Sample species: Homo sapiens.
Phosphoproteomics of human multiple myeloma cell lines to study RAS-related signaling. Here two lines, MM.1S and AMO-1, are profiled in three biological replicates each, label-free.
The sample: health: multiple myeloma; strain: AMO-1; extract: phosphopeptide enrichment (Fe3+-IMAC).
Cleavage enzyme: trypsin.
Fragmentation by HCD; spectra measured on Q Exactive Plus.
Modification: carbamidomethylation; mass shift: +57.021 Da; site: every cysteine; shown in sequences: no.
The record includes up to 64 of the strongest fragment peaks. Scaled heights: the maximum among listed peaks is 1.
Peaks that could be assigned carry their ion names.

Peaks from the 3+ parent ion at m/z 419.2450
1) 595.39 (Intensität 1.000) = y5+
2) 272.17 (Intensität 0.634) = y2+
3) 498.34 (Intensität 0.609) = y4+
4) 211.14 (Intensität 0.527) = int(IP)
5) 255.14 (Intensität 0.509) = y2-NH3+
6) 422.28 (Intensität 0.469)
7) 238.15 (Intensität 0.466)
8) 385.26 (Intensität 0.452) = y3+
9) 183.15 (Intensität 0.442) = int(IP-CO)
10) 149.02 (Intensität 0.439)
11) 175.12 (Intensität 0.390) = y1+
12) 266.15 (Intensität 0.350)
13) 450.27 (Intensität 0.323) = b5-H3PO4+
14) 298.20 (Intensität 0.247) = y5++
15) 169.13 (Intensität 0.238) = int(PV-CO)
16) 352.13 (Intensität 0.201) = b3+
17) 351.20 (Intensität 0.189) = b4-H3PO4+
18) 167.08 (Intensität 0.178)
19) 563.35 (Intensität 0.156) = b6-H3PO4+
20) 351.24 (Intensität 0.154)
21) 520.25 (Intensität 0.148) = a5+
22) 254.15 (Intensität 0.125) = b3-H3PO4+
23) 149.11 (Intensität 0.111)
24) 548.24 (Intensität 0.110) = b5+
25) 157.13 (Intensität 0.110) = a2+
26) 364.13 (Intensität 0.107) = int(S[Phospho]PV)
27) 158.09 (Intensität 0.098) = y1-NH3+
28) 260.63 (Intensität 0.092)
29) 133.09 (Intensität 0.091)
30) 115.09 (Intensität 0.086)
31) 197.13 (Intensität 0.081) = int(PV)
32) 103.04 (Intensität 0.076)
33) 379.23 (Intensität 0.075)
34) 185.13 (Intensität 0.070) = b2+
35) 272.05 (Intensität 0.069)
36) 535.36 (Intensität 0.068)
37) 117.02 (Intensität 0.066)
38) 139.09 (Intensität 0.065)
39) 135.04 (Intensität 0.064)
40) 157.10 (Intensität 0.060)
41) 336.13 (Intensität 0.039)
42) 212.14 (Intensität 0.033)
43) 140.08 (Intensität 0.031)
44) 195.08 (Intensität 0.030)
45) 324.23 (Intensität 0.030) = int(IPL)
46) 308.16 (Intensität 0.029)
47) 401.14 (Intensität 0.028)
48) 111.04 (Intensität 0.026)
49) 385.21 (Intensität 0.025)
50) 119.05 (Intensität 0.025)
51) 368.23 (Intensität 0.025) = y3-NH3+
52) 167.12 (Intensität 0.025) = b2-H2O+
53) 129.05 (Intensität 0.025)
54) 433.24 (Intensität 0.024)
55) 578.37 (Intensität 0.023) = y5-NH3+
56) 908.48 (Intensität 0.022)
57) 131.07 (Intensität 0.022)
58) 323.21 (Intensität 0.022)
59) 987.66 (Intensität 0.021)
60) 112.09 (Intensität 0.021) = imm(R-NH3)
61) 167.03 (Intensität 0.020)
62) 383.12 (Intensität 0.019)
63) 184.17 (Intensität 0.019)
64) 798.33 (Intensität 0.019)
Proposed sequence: ALS[Phospho]PVIPLIPR [very high]
Chemical formula: C56H99N14O16P
Mass error: +2.4 ppm
Matched intensity: 67%
Protein's organism: Homo sapiens